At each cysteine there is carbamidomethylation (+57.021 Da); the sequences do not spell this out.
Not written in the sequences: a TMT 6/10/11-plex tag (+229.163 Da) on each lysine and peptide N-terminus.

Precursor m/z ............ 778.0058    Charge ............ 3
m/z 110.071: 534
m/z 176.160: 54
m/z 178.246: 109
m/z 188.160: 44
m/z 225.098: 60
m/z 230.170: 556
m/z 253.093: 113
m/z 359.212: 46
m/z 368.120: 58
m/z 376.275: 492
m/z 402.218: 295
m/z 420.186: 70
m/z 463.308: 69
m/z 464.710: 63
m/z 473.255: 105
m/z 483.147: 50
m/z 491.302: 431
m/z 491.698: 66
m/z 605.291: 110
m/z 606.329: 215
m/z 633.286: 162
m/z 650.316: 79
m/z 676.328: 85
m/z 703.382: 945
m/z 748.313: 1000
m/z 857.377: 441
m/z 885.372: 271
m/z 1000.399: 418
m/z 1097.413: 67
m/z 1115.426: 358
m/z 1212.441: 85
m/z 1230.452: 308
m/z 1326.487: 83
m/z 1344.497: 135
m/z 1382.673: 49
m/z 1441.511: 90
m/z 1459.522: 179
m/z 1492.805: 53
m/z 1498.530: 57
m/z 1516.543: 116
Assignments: y1 at 376.275; y2 at 491.302; y3 at 606.329; y4 at 703.382; b2 at 402.218; b3 at 473.255; b4 at 633.286; b5 at 748.313; b6 at 885.372; b7 at 1000.399; b8 at 1115.426; b9 at 1230.452; b10 at 1344.497; b11 at 1459.522; b12 at 1516.543; b7-18^2+ at 491.698; b8-18 at 1097.413; b9-18 at 1212.441; b10-18 at 1326.487; b11-18 at 1441.511; b12-18 at 1498.530; a4 at 605.291; a6 at 857.377; int. DH-28 at 225.098; int. DH at 253.093; int. DHD at 368.120; int. DHDD at 483.147; immonium H at 110.071; whole tag at 230.170
Top candidate: GDACDHDDDNDGIPDDK
Confidence in the match: very high
Modified residues: only the fixed ones
Formula: C87[13C]8H144N24[15N]2O40S
Theoretical neutral mass: 2330.9963 Da
Mass error: -0.3 ppm
Explained intensity: 92%
Cleavages seen: 15 of 16
Organism: Homo sapiens

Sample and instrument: The sample was obtained from Homo sapiens. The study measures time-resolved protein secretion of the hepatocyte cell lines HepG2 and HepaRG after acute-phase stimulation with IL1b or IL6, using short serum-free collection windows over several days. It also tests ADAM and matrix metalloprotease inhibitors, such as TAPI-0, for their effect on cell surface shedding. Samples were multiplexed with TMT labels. The sample: material: secretome (cell culture supernatant). For digestion, trypsin was used. Spectrometer: Q Exactive.